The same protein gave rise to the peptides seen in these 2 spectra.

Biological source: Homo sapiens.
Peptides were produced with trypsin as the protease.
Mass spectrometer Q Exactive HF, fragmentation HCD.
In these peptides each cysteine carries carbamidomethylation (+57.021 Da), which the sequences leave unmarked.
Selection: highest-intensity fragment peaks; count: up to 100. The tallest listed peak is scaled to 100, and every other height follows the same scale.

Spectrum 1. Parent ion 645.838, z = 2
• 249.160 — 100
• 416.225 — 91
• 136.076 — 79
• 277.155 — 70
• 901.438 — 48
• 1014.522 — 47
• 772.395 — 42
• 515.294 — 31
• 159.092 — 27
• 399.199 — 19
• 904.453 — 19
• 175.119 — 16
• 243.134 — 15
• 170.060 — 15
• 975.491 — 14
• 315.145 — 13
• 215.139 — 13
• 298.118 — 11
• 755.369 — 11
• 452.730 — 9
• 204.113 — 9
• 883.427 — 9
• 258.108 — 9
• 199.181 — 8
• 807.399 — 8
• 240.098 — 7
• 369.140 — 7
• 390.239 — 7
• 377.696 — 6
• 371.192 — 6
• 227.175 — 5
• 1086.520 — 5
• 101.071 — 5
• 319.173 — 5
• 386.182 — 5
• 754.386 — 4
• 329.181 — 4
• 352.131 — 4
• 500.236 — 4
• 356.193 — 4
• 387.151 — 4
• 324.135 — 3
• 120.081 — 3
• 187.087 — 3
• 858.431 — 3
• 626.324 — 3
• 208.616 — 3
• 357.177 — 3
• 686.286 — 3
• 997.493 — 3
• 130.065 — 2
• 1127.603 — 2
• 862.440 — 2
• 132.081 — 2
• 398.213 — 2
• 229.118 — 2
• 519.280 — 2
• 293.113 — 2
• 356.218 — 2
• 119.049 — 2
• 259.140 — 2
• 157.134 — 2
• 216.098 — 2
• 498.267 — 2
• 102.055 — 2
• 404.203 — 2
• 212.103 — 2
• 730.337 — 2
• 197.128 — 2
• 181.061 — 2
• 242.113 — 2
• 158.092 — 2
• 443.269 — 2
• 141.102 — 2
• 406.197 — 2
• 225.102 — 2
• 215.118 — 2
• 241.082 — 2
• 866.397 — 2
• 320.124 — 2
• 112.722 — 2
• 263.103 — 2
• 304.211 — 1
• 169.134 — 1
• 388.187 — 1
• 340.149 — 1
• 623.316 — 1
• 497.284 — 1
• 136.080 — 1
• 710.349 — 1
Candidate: YLLEQEVPGSR, very strong, 99%
Fragment annotation:
ion	m/z
Imm-Q	101.07
Imm-E	102.06
Imm-Y	136.08
y1-17	158.09
internal-VP-28	169.13
y1	175.12
internal-VP	197.13
internal-LL-28	199.18
internal-LE-28	215.14
internal-LL	227.18
internal-EV	229.12
internal-EQ-18	240.10
internal-PGS	242.11
internal-LE	243.13
a2	249.16
internal-EQ	258.11
b2	277.16
y3	319.17
internal-LLE	356.22
internal-QEV	357.18
internal-EQE-18	369.14
internal-LEQ	371.19
y7-18^2	377.70
internal-EQE	387.15
b3	390.24
y4-18	398.21
y4-17	399.20
y4	416.23
y5-18	497.28
y5-17	498.27
internal-LEQE	500.24
y5	515.29
b4	519.28
y6-18	626.32
y7-18	754.39
y7-17	755.37
y7	772.40
b7-17	858.43
y8-18	883.43
y8	901.44
y9-17	997.49
y9	1014.52
y10	1127.60

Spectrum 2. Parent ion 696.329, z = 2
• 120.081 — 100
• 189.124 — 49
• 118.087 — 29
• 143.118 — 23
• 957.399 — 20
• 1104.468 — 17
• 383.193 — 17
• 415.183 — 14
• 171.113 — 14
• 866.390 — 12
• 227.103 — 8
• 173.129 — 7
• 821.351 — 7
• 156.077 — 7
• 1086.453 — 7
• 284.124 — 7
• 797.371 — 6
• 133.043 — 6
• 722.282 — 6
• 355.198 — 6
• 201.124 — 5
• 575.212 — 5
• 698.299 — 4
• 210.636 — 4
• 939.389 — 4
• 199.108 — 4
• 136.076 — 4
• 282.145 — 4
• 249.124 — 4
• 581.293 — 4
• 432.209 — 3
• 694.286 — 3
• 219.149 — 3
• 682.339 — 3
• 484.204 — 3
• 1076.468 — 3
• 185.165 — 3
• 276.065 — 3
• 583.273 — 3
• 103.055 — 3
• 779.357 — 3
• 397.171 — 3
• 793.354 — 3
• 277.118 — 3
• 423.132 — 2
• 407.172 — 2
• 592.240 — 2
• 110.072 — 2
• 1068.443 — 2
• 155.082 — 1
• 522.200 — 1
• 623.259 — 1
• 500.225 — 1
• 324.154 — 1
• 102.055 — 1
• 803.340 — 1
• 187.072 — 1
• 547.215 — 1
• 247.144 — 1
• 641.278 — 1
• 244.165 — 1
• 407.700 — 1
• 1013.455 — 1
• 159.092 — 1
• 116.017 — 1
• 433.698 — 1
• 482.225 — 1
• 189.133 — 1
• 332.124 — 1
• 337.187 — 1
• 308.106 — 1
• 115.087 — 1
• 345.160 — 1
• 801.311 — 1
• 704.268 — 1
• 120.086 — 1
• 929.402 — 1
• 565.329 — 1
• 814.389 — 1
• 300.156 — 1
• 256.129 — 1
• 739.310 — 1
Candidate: VGPEPTTDCFVAV, very strong, 99%
Fragment annotation:
ion	m/z
Imm-E	102.06
y1	118.09
Imm-F	120.08
Imm-C(cam)	133.04
internal-GP	155.08
y2-18	171.11
y2	189.12
internal-PT	199.11
internal-FV-28	219.15
internal-PE	227.10
internal-FV	247.14
internal-DC	276.07
internal-PTT-18	282.15
internal-GPE	284.12
internal-PTT	300.16
internal-CF	308.11
internal-PEP	324.15
a4	355.20
b4	383.19
internal-CFV	407.17
internal-PTTD	415.18
internal-DCF	423.13
internal-DCFV	522.20
internal-PTTDC	575.21
b6	581.29
internal-PEPTTD	641.28
b7	682.34
internal-PTTDCF	722.28
b8-18	779.36
y7-18	793.35
b8	797.37
a9	929.40
b9-18	939.39
b9	957.40
a10	1076.47
b10-18	1086.45
b10	1104.47

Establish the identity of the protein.
EH domain-containing protein 2 (EHD2, Q9NZN4).

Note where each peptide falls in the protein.
YLLEQEVPGSR (77-87), VGPEPTTDCFVAV (88-100).

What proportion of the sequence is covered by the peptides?
Coverage = 24/543 residues = 4%.